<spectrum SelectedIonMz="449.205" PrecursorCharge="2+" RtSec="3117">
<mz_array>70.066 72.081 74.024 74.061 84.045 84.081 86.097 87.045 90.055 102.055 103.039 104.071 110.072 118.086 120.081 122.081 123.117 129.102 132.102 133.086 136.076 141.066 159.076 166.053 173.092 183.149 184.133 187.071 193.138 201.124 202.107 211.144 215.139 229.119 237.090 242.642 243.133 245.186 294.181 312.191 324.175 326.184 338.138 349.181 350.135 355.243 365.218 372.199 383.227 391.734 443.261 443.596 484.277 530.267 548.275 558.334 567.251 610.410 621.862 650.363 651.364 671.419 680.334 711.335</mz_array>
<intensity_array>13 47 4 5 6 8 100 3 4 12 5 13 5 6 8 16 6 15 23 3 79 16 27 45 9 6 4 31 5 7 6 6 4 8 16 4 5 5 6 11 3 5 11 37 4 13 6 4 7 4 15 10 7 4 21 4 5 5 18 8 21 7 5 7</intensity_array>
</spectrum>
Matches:
1) GEYPLTAM[Oxidation]: 99%
Mods: oxidation on M8
Theoretical neutral mass: 896.3950 Da
Share of listed intensity explained: 53%
Backbone bonds with an ion: 5 of 7
Protein match: WD repeat-containing protein 74 (WDR74, Q6RFH5)
Taxon: Homo sapiens
Order taken from the database: G1-E2, P4-L5
Matched peaks: 70.066 = immonium P, 74.061 = immonium T, 84.045 = immonium E-H2O, 86.097 = immonium L/I, 102.055 = immonium E, 136.076 = immonium Y, 159.076 = a2, 166.053 = y1, 173.092 = y2-CH4SO, 183.149 = PL-CO internal, 187.071 = b2, 211.144 = PL internal, 215.139 = LT internal, 237.090 = y2, 294.181 = PLT-H2O internal, 312.191 = PLT internal, 338.138 = y3, 350.135 = b3, 383.227 = PLTA internal, 484.277 = y5-CH4SO, 530.267 = y5-H2O, 548.275 = y5, 711.335 = y6

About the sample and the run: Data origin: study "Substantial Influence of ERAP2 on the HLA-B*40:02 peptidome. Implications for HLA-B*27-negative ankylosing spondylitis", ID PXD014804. The sample derives from Homo sapiens. Conditions of this sample: strain: HMy2.C1R transfected with HLA-B*40:02; material: B lymphoblastoid cells; extract: HLA class I-bound peptides (W6/32 immunoaffinity, acid elution). Sample preparation did not include digestion with a protease. Data were collected with HCD fragmentation on Q Exactive.